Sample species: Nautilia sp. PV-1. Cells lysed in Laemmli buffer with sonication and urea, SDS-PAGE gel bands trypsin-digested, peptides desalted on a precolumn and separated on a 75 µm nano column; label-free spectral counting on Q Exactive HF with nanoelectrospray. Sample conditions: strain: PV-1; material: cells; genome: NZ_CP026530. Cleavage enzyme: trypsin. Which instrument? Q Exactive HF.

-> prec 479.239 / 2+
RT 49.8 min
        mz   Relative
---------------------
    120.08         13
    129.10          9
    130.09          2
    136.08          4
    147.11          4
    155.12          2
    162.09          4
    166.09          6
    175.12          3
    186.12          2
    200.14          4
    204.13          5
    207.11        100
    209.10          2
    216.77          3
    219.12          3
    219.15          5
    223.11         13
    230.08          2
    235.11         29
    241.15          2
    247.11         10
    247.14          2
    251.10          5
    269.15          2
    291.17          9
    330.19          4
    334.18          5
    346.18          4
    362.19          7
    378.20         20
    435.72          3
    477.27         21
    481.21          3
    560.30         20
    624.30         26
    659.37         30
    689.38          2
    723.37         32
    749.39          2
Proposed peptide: SFVM[Oxidation]VSSGK (0.99)
Mods: oxidation on M4; Chemical formula: C41H68N10O14S; Calculated mass: 956.4637 Da; Backbone bonds with an ion: 8 of 8; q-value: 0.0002; From protein: Iron-sulfur cluster carrier protein (NAMH_0347, B9L812); Protein positions: 97-105
Fragment ions:
120.08,immonium F
129.10,y1-H2O
130.09,y1-NH3
147.11,y1
186.12,y2-H2O
204.13,y2
207.11,a2
219.12,internal VM[Oxidation]-CO
219.15,internal FV-CO
235.11,b2
247.11,internal VM[Oxidation]
247.14,internal FV
291.17,y3
330.19,y7-CH4SO++
334.18,b3
346.18,internal VM[Oxidation]V
362.19,y7++
378.20,y4
435.72,y8++
477.27,y5
481.21,b4
560.30,y6-CH4SO
624.30,y6
659.37,y7-CH4SO
723.37,y7